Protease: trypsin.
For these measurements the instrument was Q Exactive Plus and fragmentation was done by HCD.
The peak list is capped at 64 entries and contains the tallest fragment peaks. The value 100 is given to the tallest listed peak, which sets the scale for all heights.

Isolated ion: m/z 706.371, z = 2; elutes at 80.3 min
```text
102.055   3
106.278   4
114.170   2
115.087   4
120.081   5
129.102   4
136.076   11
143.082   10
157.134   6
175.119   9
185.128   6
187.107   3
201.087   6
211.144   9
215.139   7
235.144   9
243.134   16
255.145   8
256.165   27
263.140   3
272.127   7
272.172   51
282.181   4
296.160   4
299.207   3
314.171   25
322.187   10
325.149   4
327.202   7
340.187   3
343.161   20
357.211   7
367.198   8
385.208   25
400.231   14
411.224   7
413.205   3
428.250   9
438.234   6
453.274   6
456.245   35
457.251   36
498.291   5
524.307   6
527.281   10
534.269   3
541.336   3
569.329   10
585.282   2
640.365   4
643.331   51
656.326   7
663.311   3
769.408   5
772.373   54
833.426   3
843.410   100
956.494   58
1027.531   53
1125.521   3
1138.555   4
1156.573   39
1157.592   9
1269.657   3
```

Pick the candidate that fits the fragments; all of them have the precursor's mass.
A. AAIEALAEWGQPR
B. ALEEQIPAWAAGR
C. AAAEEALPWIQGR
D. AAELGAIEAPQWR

A, which is AAIEALAEWGQPR. The counts of b and y ions that match are 18 for A, 3 for B, 5 for C and 6 for D.

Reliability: firm
Assignments: 843.41 = y7 | 956.49 = y8 | 772.37 = y6 | 1027.53 = y9 | 643.33 = y5 | 272.17 = y2 | 1156.57 = y10 | 457.25 = y4 | 456.25 = b5 | 256.17 = b3 | 385.21 = b4 | 314.17 = int. AIE | 243.13 = int. IE | 400.23 = y3 | 569.33 = b6 | 143.08 = b2 | 428.25 = a5 | 175.12 = y1 | 255.15 = y2-NH3 | 367.20 = b4-H2O | 357.21 = a4 | 215.14 = int. IE-CO | 201.09 = int. EA | 185.13 = int. AI | 157.13 = int. AI-CO | 438.23 = b5-H2O | 769.41 = b8 | 640.37 = b7 | 1138.56 = y10-H2O | 115.09 = a2 | 296.16 = int. AIE-H2O | 541.34 = a6 | 413.21 = y7-H2O++ | 1269.66 = y11 | 102.06 = imm. E